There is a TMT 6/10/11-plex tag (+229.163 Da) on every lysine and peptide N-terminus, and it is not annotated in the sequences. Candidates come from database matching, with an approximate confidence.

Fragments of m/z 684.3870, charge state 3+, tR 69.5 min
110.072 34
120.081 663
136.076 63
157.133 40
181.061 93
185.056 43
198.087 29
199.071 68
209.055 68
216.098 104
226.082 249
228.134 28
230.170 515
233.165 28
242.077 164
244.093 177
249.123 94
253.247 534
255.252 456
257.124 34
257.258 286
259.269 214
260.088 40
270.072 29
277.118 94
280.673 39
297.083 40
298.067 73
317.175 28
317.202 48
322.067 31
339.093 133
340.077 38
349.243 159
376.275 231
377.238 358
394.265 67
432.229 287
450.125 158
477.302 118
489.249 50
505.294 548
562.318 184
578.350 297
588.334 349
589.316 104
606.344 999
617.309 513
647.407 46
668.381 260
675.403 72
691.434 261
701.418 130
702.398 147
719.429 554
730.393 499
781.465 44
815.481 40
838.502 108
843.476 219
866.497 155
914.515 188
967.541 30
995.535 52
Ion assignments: 376.28 -> y1, 668.38 -> y3, 781.47 -> y4, 317.20 -> b1, 432.23 -> b2, 489.25 -> b3, 617.31 -> b4, 730.39 -> b5, 843.48 -> b6, 914.52 -> b7, 589.32 -> a4, 702.40 -> a5, 815.48 -> a6, 136.08 -> imm Y, 230.17 -> intact tag
Ranked matches:
1. SN[Deamidated]GQILAINEIYEK - confident, 99%
PTMs: deamidation on N2; Precursor mass error: +1.9 ppm; Intensity explained: 27%; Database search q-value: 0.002; Taxon: Pisum sativum; Precursor neutral mass: 2050.139 Da

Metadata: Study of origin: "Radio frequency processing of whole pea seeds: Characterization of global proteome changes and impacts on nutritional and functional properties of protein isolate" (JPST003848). This one is from Lathyrus oleraceus subsp. oleraceus. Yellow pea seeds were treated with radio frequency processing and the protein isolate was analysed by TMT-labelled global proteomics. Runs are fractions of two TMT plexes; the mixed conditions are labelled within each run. Experimental condition: material: seed protein isolate. The proteins were cleaved with trypsin. The measurements were made on Q Exactive.